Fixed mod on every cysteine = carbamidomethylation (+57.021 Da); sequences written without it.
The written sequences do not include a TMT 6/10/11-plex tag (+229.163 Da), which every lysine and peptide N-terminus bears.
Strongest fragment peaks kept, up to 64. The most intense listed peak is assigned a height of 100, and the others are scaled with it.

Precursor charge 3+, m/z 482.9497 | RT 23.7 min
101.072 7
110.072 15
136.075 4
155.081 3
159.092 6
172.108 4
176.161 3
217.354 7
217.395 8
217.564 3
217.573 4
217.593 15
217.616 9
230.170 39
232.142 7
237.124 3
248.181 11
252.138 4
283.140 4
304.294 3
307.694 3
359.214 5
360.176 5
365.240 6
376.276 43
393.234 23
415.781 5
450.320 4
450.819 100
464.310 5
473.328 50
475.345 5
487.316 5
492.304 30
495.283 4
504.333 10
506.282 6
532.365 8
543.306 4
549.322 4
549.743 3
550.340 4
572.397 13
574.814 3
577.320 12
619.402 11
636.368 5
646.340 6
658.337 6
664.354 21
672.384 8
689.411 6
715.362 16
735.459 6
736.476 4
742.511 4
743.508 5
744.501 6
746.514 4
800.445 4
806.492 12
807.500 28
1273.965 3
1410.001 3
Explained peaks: 376.276 y1 +K, 475.345 y2 +V, 532.365 y3 +G, 619.402 y4 +S, 543.306 b3 +QGQ, 658.337 b4 +D, 715.362 b5 +G, 101.072 immonium Q, 230.170 intact tag
Matches: {"QGQDGLSGVK": "probable"}
Modifications: only the fixed ones | Chemical formula: C56[13C]8H109N15[15N]2O20 | Theoretical neutral mass: 1445.8244 Da | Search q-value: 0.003 | Protein match: Endoplasmic reticulum resident protein 29 (Erp29, P52555) | Neutral mass: 1445.827 Da | Stretches of unproven order: Q1-Q3

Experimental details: The sample material stems from Rattus norvegicus. Recorded for this sample: material: adenohypophysis; multiplexed conditions: negative control and GnRH (gonadorelin) treated. The peptides result from digestion with trypsin. Instrument used: Q Exactive HF. Fragmentation used: HCD.